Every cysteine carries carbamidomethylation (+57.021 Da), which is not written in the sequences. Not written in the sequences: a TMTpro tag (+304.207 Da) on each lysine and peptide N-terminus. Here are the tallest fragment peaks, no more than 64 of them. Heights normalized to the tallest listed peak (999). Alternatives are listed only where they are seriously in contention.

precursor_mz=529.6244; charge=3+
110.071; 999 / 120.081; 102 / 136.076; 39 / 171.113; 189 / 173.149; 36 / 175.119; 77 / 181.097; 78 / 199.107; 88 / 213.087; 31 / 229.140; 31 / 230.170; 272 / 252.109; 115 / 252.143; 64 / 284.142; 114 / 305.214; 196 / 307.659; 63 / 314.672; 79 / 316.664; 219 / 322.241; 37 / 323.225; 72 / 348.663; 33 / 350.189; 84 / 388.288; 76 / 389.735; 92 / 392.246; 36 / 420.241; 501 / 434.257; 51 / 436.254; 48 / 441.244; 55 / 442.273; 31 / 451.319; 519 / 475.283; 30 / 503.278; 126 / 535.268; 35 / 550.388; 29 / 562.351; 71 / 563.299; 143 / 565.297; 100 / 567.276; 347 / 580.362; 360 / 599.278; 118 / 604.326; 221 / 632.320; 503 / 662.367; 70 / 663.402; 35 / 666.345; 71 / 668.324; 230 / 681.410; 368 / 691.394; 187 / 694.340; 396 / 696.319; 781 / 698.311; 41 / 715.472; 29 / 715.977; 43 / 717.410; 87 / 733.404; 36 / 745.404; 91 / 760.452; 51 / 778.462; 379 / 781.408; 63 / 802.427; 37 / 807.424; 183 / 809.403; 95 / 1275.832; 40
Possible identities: {"DM(+15.99)ELPTEK": 0.99}
Elemental formula: C56[13C]14H117N11[15N]4O23S | Monoisotopic mass: 1585.8519 Da | Precursor mass error: -0.3 ppm | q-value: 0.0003 | Organism: Homo sapiens | Observed mass: 1585.851 Da
Peak annotations:
305.214	tag ion
389.735	y4^2
392.246	a1
420.241	b1
451.319	y1
503.278	b2-64
562.351	y2-18
567.276	b2
580.362	y2
632.320	b3-64
663.402	y3-18
668.324	a3
681.410	y3
696.319	b3
745.404	b4-64
760.452	y4-18
778.462	y4
781.408	a4
809.403	b4

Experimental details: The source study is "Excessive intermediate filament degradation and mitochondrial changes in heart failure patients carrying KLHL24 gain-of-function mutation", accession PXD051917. The sample was taken from Homo sapiens. Enzyme: trypsin. Spectra were recorded on Orbitrap Exploris 480 using HCD fragmentation.